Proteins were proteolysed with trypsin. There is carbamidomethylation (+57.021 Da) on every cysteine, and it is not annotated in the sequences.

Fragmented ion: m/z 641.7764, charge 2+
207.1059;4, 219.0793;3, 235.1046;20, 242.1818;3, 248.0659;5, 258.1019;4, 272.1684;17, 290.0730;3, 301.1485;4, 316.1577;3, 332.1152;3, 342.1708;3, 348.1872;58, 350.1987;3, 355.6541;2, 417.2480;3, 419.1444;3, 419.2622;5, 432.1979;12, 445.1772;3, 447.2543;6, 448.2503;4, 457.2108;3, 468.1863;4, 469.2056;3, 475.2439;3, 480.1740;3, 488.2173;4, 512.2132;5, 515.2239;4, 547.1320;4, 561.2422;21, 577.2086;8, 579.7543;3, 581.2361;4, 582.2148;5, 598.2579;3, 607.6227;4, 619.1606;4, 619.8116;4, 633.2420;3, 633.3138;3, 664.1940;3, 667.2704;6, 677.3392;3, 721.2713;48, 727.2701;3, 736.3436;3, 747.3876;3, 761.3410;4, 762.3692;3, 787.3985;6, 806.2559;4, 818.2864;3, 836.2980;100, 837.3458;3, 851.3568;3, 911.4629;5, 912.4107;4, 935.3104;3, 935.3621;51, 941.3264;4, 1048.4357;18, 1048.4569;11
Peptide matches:
  SFLVDCECPR: confident, 99%
Chemical formula: C53H83N15O18S2
Share of listed intensity explained: 65%
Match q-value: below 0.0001
Interpreted peaks: {"b2": 235.1046, "y2": 272.1684, "b3": 348.1872, "a4": 419.2622, "y3": 432.1979, "b4": 447.2543, "y7++": 468.1863, "y4": 561.2422, "y9++": 598.2579, "y5": 721.2713, "y6-H2O": 818.2864, "y6": 836.2980, "b7": 851.3568, "y7": 935.3621, "y8": 1048.4569}